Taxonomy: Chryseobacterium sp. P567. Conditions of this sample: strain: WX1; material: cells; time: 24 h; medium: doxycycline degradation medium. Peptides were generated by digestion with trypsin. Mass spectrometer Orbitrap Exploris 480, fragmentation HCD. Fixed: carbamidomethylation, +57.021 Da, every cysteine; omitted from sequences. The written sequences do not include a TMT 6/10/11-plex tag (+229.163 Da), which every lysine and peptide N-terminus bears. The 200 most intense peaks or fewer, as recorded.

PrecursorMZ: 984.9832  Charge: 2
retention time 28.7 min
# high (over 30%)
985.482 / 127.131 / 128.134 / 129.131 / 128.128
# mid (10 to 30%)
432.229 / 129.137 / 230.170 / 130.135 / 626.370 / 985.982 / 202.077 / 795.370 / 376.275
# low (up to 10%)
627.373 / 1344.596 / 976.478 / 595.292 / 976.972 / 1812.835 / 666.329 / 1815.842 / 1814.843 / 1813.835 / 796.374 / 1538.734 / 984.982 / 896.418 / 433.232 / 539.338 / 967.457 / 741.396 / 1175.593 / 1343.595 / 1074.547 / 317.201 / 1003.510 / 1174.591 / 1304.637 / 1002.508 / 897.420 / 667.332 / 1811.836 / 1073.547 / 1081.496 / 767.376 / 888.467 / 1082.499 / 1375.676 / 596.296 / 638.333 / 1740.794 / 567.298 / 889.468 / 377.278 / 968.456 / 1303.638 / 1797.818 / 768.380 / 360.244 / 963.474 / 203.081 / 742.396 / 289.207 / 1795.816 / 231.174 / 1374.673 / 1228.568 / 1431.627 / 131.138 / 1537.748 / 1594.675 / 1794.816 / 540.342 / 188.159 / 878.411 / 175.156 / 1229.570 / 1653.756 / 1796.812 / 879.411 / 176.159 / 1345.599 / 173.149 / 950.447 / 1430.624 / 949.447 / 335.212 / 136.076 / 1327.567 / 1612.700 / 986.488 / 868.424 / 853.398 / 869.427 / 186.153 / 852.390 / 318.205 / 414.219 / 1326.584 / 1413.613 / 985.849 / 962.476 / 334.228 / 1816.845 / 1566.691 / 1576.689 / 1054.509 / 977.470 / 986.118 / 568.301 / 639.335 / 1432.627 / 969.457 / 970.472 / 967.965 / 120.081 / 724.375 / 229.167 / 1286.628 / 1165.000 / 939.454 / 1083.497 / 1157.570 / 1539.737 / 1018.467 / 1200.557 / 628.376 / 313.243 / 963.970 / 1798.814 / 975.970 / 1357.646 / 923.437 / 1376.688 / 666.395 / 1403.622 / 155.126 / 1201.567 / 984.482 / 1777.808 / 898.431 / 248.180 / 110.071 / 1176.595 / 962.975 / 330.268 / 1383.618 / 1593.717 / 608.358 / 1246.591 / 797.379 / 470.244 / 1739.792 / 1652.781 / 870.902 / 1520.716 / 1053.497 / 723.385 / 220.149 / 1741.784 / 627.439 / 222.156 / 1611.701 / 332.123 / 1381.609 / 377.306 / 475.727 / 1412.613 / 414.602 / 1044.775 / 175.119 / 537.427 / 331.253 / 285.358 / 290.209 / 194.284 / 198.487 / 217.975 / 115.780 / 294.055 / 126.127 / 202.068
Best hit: SDYAETANFN[+0.9840]SYK
Estimated probability: 99%
Lower-ranked matches: n/a
Modified residues: deamidation on N10
Backbone bonds with an ion: 12 of 12
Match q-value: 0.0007
Precursor neutral mass: 1967.952 Da
Assignments:
- imm F, 120.081
- reporter, 126.127
- reporter, 127.131
- reporter, 128.128
- reporter, 128.134
- reporter, 129.131
- reporter, 129.137
- reporter, 130.135
- reporter, 131.138
- imm Y, 136.076
- cleaved tag, 230.170
- cleaved tag isotope, 231.174
- a1, 289.207
- a1 isotope, 290.209
- b1, 317.201
- b1 isotope, 318.205
- y1, 376.275
- y1 isotope, 377.278
- b2-H2O, 414.219
- b2, 432.229
- b2 isotope, 433.232
- y2, 539.338
- y2 isotope, 540.342
- a3, 567.298
- a3 isotope, 568.301
- b3, 595.292
- b3 isotope, 596.296
- y3-H2O, 608.358
- y3, 626.370
- y3 isotope, 627.373
- y3 2nd isotope, 628.376
- a4, 638.333
- a4 isotope, 639.335
- b4, 666.329
- b4 isotope, 667.332
- y4-H2O, 723.385
- y4-NH3, 724.375
- y4, 741.396
- y4 isotope, 742.396
- a5, 767.376
- a5 isotope, 768.380
- b5, 795.370
- b5 isotope, 796.374
- b5 2nd isotope, 797.379
- a6, 868.424
- a6 isotope, 869.427
- b6-H2O, 878.411
- b6-H2O isotope, 879.411
- y5, 888.467
- y5 isotope, 889.468
- b6, 896.418
- b6 isotope, 897.420
- b7-H2O, 949.447
- b7-H2O isotope, 950.447
- b7, 967.457
- b7 isotope, 968.456
- b7 2nd isotope, 969.457
- parent-H2O++, 975.970
- parent++, 984.982
- y6, 1002.508
- y6 isotope, 1003.510
- a8, 1053.497
- y7, 1073.547
- y7 isotope, 1074.547
- b8, 1081.496
- b8 isotope, 1082.499
- b8 2nd isotope, 1083.497
- y8-NH3, 1157.570
- y8, 1174.591
- y8 isotope, 1175.593
- y8 2nd isotope, 1176.595
- b9, 1228.568
- b9 isotope, 1229.570
- y9, 1303.638
- b10, 1343.595
- y10-NH3, 1357.646
- y10, 1374.673
- y10 isotope, 1375.676
- y10 2nd isotope, 1376.688
- b11-H2O, 1412.613
- b11, 1430.624
- b11 isotope, 1431.627
- b11 2nd isotope, 1432.627
- y11-NH3, 1520.716
- y11, 1537.748